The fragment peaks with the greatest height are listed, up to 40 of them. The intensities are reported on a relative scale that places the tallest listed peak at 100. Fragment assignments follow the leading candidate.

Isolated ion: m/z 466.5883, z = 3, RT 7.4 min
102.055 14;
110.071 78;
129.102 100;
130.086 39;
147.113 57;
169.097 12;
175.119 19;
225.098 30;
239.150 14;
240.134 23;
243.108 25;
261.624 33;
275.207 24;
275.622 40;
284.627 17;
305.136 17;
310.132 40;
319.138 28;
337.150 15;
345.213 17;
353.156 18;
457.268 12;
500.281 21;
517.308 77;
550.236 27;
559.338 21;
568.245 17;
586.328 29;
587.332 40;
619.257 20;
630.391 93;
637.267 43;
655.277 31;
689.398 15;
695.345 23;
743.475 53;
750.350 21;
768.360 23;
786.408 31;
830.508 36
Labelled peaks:
* 147.11 = y1 +K
* 275.21 = y2 +K
* 517.31 = y4 +NQ
* 630.39 = y5 +I
* 743.48 = y6 +L
* 830.51 = y7 +S
* 587.33 = y10++ +QNT
* 225.10 = b2 +HS
* 353.16 = b3 +Q
* 568.25 = b5 +NT
* 284.63 = b5++
* 655.28 = b6 +S
* 768.36 = b7 +L
* 129.10 = y1-H2O
* 130.09 = y1-NH3
* 500.28 = y4-NH3
* 550.24 = b5-H2O
* 275.62 = b5-H2O++
* 637.27 = b6-H2O
* 319.14 = b6-H2O++
* 750.35 = b7-H2O
* 243.11 = internal-QN
* 110.07 = Imm-H
Match: HSQNTSLINQKK (confidence 99%)
Modified residues: none; Chemical formula: C58H100N20O20; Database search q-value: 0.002; Measured neutral mass: 1396.743 Da

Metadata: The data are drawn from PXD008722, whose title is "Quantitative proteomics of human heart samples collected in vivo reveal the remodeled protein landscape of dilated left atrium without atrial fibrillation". The sample was prepared from Homo sapiens. Sample details: material: right atrium biopsy; clinical group: mitral valve regurgitation; fraction: 3. The proteins were cleaved with trypsin. Precursors were fragmented using HCD; instrument: Q Exactive.